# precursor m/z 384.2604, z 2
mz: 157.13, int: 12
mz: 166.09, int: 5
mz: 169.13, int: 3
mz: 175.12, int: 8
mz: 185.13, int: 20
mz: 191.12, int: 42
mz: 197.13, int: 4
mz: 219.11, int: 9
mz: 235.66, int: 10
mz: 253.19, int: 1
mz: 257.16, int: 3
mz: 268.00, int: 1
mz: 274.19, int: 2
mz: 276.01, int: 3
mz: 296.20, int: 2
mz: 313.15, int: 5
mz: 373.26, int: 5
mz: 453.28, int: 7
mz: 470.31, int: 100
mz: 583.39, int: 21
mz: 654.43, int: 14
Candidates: {"LAIPVVR": "near certain, 99%"}
Molecular formula: C36H66N10O8
Calculated monoisotopic mass: 766.5065 Da
Mass error: -0.3 ppm
Matched intensity: 76%
Backbone bonds with an ion: 6 of 6
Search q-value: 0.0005
Protein match: Bifunctional glutamate/proline--tRNA ligase (Eprs1, Q8CGC7)
Location: 1201-1207
Measured neutral mass: 766.506 Da
Residues whose order the peaks leave open: none
Annotation:
470.31,y4
583.39,y5
185.13,b2
654.43,y6
157.13,a2
235.66,y4^2
175.12,y1
453.28,y4-17
373.26,y3
197.13,internal PV
257.16,y2-17
169.13,internal PV-28
274.19,y2
296.20,internal PVV

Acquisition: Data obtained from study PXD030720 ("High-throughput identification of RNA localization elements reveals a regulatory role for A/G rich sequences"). Source organism: Mus musculus. The peptides result from digestion with trypsin. Instrument | Q Exactive HF. Charge deconvolution was applied to those fragments whose charge was readable.